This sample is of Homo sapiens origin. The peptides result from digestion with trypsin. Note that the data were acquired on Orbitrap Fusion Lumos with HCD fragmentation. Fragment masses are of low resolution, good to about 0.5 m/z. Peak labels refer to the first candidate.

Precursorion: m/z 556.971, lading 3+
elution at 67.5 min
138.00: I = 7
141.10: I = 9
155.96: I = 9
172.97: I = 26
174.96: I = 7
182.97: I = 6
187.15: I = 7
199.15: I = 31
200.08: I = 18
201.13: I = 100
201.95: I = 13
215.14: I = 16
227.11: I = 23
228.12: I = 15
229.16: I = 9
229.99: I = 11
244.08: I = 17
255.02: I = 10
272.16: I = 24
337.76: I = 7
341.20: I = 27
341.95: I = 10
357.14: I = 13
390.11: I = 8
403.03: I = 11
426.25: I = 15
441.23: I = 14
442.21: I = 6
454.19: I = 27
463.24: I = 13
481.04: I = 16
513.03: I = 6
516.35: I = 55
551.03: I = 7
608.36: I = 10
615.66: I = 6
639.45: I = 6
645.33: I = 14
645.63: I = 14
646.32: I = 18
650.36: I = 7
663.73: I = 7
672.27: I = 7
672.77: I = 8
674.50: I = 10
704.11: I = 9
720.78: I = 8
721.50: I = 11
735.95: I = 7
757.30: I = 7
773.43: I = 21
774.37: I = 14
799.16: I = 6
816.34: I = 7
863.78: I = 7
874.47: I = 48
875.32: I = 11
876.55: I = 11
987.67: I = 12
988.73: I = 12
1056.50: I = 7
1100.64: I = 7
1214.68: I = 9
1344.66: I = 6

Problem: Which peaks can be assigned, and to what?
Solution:
a2 201.13
y2 272.16
y12^3 481.04
y4 516.35
y5 645.33
y11^2 672.77
y12^2 720.78
y6 773.43
y7 874.47
y7 M+1 875.32
y8 987.67
y9 1100.64
y10 1214.68

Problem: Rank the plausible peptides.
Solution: DLPENLLTKELMPR
Match confidence: 0.99
Lower-ranked matches: nothing close

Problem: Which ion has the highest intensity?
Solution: Peak at m/z 201.13, assigned a2: the first 2 residues (DL), charge 1+, minus CO.